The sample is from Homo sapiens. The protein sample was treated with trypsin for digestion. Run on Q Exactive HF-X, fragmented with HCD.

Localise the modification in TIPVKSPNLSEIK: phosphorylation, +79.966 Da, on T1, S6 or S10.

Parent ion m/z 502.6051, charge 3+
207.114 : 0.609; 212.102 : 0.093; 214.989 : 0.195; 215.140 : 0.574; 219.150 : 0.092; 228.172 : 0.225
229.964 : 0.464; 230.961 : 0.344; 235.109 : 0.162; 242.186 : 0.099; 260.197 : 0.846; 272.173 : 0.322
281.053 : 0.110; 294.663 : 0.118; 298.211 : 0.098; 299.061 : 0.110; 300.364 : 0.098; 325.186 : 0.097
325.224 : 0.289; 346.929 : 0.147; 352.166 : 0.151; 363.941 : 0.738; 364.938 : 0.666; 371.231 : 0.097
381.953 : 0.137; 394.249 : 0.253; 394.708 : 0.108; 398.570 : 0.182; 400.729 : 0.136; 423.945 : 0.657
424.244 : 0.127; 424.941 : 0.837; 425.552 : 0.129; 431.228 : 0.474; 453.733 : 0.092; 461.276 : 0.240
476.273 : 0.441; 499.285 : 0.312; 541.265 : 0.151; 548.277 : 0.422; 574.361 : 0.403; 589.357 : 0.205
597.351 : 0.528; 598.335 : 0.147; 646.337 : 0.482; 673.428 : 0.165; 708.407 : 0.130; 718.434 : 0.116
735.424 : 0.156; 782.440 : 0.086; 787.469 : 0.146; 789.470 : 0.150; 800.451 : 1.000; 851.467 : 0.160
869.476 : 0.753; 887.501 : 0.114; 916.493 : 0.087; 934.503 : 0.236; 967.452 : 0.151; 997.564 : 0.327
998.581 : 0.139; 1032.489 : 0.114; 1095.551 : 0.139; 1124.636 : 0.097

The site is S6, and the peptide is written TIPVKS[Phospho]PNLSEIK. Looking at y4+ at 476.273, y5+ at 589.357 and y7+ at 800.451, the match is with S6, not with S10. Evidence: b2+ at 215.140, y9++ at 548.277 and y11++ at 646.337. Fits S6. Does not fit T1.

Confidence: high, 99%
Assigned peaks:
- y7+, 800.451
- y2+, 260.197
- y8-H3PO4+, 869.476
- b2+, 215.140
- y11-H3PO4++, 597.351
- y11++, 646.337
- y11+++, 431.228
- y4+, 476.273
- y9++, 548.277
- y9-H3PO4+, 997.564
- y9-H3PO4++, 499.285
- int. PVK, 325.224
- y5+, 589.357
- int. PNLSE, 541.265
- y8+, 967.452
- y9+, 1095.551
- y7++, 400.729
- y2-H2O+, 242.186
- int. PNL, 325.186
- y3-H2O+, 371.231
- y7-H2O+, 782.440